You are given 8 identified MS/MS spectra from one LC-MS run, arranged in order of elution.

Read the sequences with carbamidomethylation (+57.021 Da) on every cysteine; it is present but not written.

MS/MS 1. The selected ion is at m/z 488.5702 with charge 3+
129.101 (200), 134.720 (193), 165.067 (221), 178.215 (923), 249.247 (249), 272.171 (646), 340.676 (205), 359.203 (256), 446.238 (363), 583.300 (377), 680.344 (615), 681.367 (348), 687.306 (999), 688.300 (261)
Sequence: RGAEESGPPHSPSR, 0.90
Modifications: none
Elemental formula: C59H94N22O22
Explained intensity: 48%
Taxon: Homo sapiens
Peak identities: 687.306 (b7); 680.344 (y6); 583.300 (y5); 446.238 (y4); 359.203 (y3); 340.676 (y6^2)

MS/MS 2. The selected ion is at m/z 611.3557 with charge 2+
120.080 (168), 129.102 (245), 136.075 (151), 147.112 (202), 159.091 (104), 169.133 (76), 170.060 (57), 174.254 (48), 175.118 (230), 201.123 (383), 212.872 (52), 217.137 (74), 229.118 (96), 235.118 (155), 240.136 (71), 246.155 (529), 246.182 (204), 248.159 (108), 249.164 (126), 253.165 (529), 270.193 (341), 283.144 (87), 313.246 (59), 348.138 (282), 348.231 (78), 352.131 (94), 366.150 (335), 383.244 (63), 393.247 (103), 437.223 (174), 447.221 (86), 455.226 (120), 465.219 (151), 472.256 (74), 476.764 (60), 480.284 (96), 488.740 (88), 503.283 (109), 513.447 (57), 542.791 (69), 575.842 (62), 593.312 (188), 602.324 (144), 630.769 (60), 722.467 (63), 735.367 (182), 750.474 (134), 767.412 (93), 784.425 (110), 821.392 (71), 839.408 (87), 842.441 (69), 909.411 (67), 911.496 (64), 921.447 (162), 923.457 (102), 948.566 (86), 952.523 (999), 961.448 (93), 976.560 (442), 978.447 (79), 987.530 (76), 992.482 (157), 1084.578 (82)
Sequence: LRPAAAGLPEAR, 0.90
Modifications: none
Elemental formula: C53H92N18O15
Explained intensity: 40%
Taxon: Homo sapiens
Peak identities: 952.523 (y10); 246.155 (y2); 253.165 (b2-NH3); 976.560 (b10); 270.193 (b2); 175.118 (y1); 750.474 (b8); 455.226 (y4-NH3); 784.425 (y8); 767.412 (y8-NH3); 948.566 (a10); 472.256 (y4); 240.136 (internal-PAA); 722.467 (a8); 476.764 (y10^2)

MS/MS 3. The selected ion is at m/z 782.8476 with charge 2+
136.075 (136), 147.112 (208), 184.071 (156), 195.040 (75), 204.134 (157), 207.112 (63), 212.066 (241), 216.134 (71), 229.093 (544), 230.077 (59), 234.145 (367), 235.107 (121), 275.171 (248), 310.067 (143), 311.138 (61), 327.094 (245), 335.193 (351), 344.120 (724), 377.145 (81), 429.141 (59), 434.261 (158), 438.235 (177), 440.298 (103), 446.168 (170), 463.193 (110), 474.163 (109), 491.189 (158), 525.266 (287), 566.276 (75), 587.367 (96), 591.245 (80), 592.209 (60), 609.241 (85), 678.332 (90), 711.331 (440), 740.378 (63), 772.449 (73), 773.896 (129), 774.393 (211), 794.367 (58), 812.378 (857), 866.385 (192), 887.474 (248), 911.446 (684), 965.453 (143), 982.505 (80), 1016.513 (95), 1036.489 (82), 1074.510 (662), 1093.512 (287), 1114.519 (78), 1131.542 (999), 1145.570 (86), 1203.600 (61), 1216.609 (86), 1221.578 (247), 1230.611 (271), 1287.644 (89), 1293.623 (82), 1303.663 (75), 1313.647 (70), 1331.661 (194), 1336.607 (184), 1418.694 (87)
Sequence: NNDFYVTGESYAGK, 0.99
Modifications: none
Elemental formula: C69H97N17O25
Explained intensity: 54%
Taxon: Homo sapiens
Peak identities: 812.378 (y8); 344.120 (b3); 911.446 (y9); 1074.510 (y10); 229.093 (b2); 711.331 (y7); 525.266 (y5); 275.171 (y3); 1221.578 (y11); 327.094 (b3-NH3); 212.066 (b2-NH3); 147.112 (y1); 1336.607 (y12); 438.235 (y4); 491.189 (b4); 204.134 (y2); 136.075 (Imm-Y); 235.107 (internal-YA); 463.193 (a4); 474.163 (b4-NH3); 377.145 (internal-NDF); 207.112 (internal-YA-CO); 311.138 (internal-FY); 230.077 (internal-ND); 794.367 (y8-H2O)
Likely also present: RIGIFGQDEDVTSK, 2+, precursor 782.90. Ions: 234.145 (y2); 335.193 (y3); 434.261 (y4); 440.298 (b4); 587.367 (b5); 678.332 (y6); 772.449 (b7); 887.474 (b8); 1016.513 (b9); 1131.542 (b10); 1230.611 (b11); 1331.661 (b12); 1418.694 (b13)

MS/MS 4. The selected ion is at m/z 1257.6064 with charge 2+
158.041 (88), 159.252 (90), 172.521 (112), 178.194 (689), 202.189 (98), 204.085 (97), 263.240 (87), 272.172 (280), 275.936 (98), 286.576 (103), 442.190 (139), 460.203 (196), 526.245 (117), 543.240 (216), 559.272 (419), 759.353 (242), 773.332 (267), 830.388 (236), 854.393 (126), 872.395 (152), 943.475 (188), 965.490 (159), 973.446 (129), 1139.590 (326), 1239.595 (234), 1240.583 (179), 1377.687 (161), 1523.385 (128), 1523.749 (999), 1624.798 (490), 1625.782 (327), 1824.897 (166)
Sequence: TETGATETVTPSEAPVLAAEPEADK, 0.90
Modifications: none
Elemental formula: C106H172N26O44
Explained intensity: 57%
Taxon: Homo sapiens
Peak identities: 1523.749 (y15); 1624.798 (y16); 559.272 (y5); 1139.590 (y11); 773.332 (b8-H2O); 759.353 (y7); 830.388 (y8); 543.240 (b6-H2O); 460.203 (b5); 943.475 (y9); 1824.897 (y18); 872.395 (b9-H2O); 442.190 (b5-H2O); 973.446 (b10-H2O)

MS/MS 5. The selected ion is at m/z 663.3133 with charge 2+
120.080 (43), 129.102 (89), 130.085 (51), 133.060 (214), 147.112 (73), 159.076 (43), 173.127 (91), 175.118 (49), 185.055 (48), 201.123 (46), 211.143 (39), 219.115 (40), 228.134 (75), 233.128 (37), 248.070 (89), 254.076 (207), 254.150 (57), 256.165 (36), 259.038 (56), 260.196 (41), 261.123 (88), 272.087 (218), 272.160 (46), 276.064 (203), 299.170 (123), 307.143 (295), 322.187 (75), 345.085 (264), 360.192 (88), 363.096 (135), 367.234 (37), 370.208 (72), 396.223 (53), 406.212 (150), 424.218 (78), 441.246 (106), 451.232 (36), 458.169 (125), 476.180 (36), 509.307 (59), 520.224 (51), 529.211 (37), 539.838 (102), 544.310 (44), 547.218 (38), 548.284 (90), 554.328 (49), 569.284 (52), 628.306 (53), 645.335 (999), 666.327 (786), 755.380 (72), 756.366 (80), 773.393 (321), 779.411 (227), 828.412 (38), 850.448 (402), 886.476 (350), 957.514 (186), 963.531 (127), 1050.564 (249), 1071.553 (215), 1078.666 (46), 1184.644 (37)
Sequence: DCSIALPYVCK, 0.99
Modifications: only the fixed ones
Elemental formula: C57H92N14O18S2
Explained intensity: 43%
Taxon: Homo sapiens
Peak identities: 666.327 (y5); 850.448 (y7); 307.143 (y2); 345.085 (b3-H2O); 1050.564 (y9); 779.411 (y6); 276.064 (b2); 406.212 (y3); 363.096 (b3); 963.531 (y8); 458.169 (b4-H2O); 129.102 (y1-H2O); 248.070 (a2); 360.192 (internal-PYV); 147.112 (y1); 254.150 (internal-SIA-H2O); 520.224 (internal-PYVC); 130.085 (y1-NH3); 272.160 (internal-SIA); 547.218 (b5); 529.211 (b5-H2O); 476.180 (b4)
Likely also present: AALNALQPPEFR, 2+, precursor 663.86. Ions: 175.118 (y1); 256.165 (b3); 322.187 (y2); 370.208 (b4); 441.246 (b5); 451.232 (y3); 548.284 (y4); 554.328 (b6); 645.335 (y5); 773.393 (y6); 886.476 (y7); 957.514 (y8); 1071.553 (y9); 1184.644 (y10)

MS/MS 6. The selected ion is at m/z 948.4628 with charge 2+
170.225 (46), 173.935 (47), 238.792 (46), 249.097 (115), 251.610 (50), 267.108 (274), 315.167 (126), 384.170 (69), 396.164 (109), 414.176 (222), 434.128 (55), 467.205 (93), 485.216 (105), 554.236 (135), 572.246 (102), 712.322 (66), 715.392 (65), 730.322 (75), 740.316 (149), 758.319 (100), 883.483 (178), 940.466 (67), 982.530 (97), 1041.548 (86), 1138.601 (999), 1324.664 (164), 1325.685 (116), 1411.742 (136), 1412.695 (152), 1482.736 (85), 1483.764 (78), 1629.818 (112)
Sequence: EHFASWPGTPAPILGCR, 0.99
Modifications: only the fixed ones
Elemental formula: C86H126N24O23S
Explained intensity: 68%
Taxon: Homo sapiens
Peak identities: 1138.601 (y11); 267.108 (b2); 414.176 (b3); 883.483 (y8); 740.316 (b6-H2O); 554.236 (b5-H2O); 249.097 (b2-H2O); 1629.818 (y15); 396.164 (b3-H2O); 485.216 (b4); 572.246 (b5); 758.319 (b6); 467.205 (b4-H2O); 1041.548 (y10); 1482.736 (y14); 715.392 (y6)

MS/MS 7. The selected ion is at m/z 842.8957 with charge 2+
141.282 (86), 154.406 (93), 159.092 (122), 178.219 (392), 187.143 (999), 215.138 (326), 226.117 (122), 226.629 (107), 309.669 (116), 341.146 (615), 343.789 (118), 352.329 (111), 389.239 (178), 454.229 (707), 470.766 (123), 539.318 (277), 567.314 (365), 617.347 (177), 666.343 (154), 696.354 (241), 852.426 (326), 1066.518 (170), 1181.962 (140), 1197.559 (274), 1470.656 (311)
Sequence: TLSGEMDVWYNLEK, 0.90
Modifications: none
Elemental formula: C75H113N17O25S
Explained intensity: 43%
Peak identities: 187.143 (a2); 215.138 (b2); 852.426 (y6); 1470.656 (y12); 1197.559 (y9); 389.239 (y3); 1066.518 (y8); 666.343 (y5); 159.092 (Imm-W)

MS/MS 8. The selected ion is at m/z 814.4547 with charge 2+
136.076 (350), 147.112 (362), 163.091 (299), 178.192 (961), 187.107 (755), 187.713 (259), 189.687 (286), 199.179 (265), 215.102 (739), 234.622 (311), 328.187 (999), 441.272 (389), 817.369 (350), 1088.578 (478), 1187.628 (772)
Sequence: DVLLVTFNHLDTIK, 0.90
Modifications: none
Elemental formula: C75H122N18O22
Explained intensity: 59%
Taxon: Homo sapiens
Peak identities: 328.187 (b3); 1187.628 (y10); 187.107 (a2); 215.102 (b2); 1088.578 (y9); 441.272 (b4); 147.112 (y1)

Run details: The sample under study is from Homo sapiens. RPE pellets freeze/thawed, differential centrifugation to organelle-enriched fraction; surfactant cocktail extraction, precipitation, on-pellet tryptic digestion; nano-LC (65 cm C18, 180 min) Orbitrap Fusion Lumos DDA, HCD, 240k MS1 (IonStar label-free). Conditions of this sample: material: retinal pigment epithelium, organelle-enriched fraction; clinical group: early AMD (Minnesota Grading System stage 2). Enzyme used for proteolysis: trypsin. The data come from Orbitrap Fusion Lumos.